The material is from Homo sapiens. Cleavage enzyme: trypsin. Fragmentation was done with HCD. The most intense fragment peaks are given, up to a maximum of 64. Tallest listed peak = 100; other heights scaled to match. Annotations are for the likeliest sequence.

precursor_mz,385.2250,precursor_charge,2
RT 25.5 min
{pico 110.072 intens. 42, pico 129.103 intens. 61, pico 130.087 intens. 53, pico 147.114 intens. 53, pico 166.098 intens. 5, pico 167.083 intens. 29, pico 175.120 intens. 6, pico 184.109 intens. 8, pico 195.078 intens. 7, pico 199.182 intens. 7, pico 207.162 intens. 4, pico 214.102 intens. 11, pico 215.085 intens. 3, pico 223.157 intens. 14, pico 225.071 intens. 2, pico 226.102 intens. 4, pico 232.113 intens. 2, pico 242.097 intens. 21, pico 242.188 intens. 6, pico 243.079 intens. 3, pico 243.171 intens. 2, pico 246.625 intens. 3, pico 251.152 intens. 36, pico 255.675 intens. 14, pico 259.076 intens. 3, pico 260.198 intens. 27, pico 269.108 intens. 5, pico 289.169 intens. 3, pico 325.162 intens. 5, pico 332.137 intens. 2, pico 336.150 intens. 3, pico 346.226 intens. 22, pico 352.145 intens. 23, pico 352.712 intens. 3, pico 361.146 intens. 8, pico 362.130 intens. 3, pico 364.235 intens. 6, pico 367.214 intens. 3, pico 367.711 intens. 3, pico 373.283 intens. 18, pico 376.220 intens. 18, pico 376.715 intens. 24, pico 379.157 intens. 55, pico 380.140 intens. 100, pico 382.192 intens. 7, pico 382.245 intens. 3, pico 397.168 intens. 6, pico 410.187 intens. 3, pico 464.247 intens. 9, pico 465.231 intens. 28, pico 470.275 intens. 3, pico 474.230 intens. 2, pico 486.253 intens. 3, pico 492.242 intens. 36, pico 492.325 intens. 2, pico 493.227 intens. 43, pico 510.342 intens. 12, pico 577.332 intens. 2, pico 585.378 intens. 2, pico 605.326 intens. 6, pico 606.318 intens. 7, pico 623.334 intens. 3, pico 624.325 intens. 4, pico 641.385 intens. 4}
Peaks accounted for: 147.114 y1, 260.198 y2, 373.283 y3, 510.342 y4, 255.675 y4^2+, 641.385 y5, 397.168 b3, 623.334 b5, 129.103 y1-18, 130.087 y1-17, 242.188 y2-18, 243.171 y2-17, 242.097 b2-18, 243.079 b2-17, 379.157 b3-18, 380.140 b3-17, 492.242 b4-18, 493.227 b4-17, 246.625 b4-18^2+, 605.326 b5-18, 232.113 a2, 376.220 precursor-18^2+, 376.715 precursor-17^2+, 223.157 internal HL-28, 251.152 internal HL, 269.108 internal MH, 364.235 internal HLL, 382.192 internal MHL, 110.072 imm(H)
Assignment: QMHLLK (confidence 99%)
Modifications: none | Elemental formula: C34H60N10O8S | Precursor mass error: +5.0 ppm | Intensity explained: 74% | Precursor neutral mass: 768.435 Da